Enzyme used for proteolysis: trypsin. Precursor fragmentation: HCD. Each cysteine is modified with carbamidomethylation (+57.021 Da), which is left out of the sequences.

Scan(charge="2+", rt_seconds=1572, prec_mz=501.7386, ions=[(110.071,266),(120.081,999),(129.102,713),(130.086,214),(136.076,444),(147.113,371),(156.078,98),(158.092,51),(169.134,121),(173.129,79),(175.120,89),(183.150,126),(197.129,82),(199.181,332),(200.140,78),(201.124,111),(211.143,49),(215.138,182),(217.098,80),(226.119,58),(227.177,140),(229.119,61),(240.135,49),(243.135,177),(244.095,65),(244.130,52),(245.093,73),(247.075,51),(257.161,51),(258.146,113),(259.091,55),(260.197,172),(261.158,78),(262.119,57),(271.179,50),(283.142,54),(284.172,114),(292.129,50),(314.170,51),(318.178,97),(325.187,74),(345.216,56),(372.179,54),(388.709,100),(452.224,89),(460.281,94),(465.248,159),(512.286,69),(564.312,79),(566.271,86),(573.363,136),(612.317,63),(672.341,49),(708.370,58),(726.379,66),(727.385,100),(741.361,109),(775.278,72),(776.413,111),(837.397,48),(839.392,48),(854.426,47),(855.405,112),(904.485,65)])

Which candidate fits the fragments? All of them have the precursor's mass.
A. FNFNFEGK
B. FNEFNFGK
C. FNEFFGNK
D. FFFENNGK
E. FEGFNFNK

Option C. b and y ions matched: 4 for A, 6 for B, 8 for C, 3 for D and 3 for E.

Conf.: firm
Fragment ions: imm F 120.081, y(1)-H2O 129.102, y(1) 147.113, y(1)-NH3 130.086, y(4) 465.248, y(7) 855.405, y(6) 741.361, y(3) 318.178, y(2) 261.158, b(2)-NH3 245.093, y(5) 612.317, b(2) 262.119, y(2)-NH3 244.130, y(7)-H2O 837.397